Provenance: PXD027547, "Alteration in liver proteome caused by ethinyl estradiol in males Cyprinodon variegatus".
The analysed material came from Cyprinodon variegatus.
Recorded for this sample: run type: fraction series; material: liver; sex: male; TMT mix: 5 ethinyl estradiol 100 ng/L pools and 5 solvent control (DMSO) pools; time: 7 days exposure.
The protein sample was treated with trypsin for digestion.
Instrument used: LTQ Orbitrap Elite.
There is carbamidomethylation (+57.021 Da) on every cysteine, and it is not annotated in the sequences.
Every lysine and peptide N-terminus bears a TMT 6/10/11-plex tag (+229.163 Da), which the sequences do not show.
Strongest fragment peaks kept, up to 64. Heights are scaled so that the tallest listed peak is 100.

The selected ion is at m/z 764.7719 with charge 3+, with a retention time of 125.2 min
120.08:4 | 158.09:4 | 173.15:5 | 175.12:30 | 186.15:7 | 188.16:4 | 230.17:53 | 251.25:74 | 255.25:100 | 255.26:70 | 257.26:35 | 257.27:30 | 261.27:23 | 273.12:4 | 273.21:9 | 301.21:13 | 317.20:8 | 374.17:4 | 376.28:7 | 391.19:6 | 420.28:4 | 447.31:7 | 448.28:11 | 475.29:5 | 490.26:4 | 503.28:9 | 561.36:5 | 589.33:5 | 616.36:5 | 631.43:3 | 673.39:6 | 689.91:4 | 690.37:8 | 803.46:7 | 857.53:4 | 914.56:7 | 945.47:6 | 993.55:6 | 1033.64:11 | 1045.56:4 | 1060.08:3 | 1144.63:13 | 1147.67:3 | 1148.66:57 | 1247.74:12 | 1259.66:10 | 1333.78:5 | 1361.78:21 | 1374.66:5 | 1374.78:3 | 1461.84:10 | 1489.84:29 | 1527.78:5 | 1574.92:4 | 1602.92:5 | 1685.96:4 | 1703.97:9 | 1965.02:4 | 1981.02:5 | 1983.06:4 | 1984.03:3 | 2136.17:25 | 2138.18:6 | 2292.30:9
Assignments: 120.08 immonium F, 158.09 y1-NH3, 175.12 y1, 230.17 tag ion, 273.12 y2-NH3, 273.21 a1, 301.21 b1, 374.17 y3-NH3, 391.19 y3, 420.28 a2, 448.28 b2, 490.26 y4, 561.36 b3, 589.33 y5, 690.37 y6, 803.46 y7, 1033.64 b5, 1045.56 y9, 1144.63 y10, 1148.66 b6, 1247.74 b7, 1259.66 y11, 1333.78 a8, 1361.78 b8, 1461.84 a9, 1489.84 b9, 1574.92 a10, 1602.92 b10, 1685.96 b11-H2O, 1703.97 b11, 2292.30 parent
Candidate peptides:
1. AFIKDDVNQLTVVTDR: confident
Formula: C96[13C]8H172N24[15N]2O31 | Error: +2.1 ppm | Intensity explained: 43% | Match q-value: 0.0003 | Protein: Alpha-mannosidase (A0A3Q2E2J6) | Position in protein: 721-736 | Taxon: Cyprinodon variegatus | Measured neutral mass: 2291.294 Da
Likely also present: SWLGPEAIAK, 2+, precursor 765.46. Ions: 376.28 y1, 447.31 y2, 503.28 b2, 616.36 b3, 631.43 y4, 673.39 b4, 857.53 y6, 914.56 y7